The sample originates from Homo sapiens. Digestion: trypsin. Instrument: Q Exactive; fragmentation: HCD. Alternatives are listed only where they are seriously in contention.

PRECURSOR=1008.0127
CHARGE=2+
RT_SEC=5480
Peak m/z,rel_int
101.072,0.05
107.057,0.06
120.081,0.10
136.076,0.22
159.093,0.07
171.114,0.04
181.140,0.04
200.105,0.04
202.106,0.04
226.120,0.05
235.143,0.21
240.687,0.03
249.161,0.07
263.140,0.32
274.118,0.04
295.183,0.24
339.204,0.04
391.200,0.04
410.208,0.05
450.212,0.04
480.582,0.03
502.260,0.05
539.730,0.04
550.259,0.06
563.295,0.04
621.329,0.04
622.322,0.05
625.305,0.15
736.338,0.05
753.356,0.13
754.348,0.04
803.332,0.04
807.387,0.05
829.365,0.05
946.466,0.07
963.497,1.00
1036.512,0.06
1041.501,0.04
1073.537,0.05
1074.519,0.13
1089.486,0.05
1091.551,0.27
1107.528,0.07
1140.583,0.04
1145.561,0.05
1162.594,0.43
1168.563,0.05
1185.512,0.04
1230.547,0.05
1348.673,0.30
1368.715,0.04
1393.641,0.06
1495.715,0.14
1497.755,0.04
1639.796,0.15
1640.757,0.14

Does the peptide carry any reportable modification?
Reportable modification: yes; a heavy SILAC label on R17.

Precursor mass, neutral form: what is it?
A neutral mass of 2014.011 Da follows from (m/z − 1.00728) × 2.

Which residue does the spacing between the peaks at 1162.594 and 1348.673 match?
Gap 186.079: tryptophan (W), residue mass 186.079.

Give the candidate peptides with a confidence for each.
{"VYIGSFWAQPLQNTDNR[Label:13C(6)]": "very strong"}

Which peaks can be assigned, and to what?
101.072 (imm Q), 120.081 (imm F), 136.076 (imm Y), 159.093 (imm W), 171.114 (internal IG), 181.140 (y1), 200.105 (internal AQ), 226.120 (internal QP), 235.143 (a2), 263.140 (b2), 295.183 (y2), 339.204 (internal QPL), 410.208 (y3), 625.305 (y5), 736.338 (y6-NH3), 753.356 (y6), 946.466 (y8-NH3), 963.497 (y8), 1073.537 (y9-H2O), 1091.551 (y9), 1145.561 (y10-NH3), 1162.594 (y10), 1348.673 (y11), 1639.796 (y14)

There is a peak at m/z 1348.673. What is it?
The signal at m/z 1348.673 is annotated y11: the last 11 residues (WAQPLQNTDNR), charge 1+.

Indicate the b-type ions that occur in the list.
b2.

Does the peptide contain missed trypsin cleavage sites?
Zero.